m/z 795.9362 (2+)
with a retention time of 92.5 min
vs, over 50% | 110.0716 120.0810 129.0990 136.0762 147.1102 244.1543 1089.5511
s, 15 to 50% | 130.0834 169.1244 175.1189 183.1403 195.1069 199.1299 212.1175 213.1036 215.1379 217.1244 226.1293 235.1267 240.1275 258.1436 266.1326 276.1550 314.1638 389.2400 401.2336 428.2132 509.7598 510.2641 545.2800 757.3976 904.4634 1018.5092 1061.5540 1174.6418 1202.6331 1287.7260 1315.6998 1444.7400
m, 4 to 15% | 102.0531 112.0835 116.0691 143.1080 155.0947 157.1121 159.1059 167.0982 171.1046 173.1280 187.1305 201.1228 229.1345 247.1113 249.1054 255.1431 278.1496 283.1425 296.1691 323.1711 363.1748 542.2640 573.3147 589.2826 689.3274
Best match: IMRPSATFNAILEK, 0.50; else IMRPSATFNAIIEK, 0.50
I/L variants: identical fragment masses.
Neutral mass: 1589.858 Da
Identified fragments, taking the likeliest candidate: 120.08: F immonium, 147.11: y1, 258.14: y2-H2O, 276.16: y2, 389.24: y3, 401.23: b3, 509.76: b9 2+, 545.28: b10 2+, 757.40: b7, 904.46: b8, 1018.51: b9, 1061.55: a10, 1089.55: b10, 1174.64: a11, 1202.63: b11, 1287.73: a12, 1315.70: b12, 1444.74: b13

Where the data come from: The specimen is from Campylobacter jejuni subsp. jejuni 81116. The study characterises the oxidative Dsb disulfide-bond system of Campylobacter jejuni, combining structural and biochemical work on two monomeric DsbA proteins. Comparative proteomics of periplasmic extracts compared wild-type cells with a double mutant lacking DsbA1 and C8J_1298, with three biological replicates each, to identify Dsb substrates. Cleaved with trypsin. Analysis was carried out on Q Exactive.